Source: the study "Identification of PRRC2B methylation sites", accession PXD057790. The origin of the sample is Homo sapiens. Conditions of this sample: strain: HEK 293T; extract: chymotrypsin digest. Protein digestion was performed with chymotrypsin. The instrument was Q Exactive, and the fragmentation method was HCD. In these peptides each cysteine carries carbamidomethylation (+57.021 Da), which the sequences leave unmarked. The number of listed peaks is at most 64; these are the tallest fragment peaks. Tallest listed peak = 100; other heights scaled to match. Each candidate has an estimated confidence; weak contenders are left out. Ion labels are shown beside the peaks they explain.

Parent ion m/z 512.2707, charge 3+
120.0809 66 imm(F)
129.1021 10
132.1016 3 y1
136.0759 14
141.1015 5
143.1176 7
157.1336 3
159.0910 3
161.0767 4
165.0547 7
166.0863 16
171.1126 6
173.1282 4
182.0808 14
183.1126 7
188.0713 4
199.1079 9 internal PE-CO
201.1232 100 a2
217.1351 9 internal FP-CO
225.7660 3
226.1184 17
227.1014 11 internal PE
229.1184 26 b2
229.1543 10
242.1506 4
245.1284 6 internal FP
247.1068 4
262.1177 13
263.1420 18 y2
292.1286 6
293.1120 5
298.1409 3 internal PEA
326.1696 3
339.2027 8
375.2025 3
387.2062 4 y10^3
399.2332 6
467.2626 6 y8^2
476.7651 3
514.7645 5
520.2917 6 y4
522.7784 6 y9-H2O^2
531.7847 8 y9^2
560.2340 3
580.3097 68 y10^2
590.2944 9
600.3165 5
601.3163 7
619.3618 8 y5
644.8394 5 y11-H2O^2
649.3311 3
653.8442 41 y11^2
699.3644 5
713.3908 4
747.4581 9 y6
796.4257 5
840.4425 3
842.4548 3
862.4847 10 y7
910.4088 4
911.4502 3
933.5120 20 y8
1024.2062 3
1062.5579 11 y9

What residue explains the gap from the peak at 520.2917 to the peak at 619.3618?
Gap of 99.0701 observed, consistent with residue mass 99.0684 for valine (V).

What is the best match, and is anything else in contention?
DLFPEADKVRTML - 0.99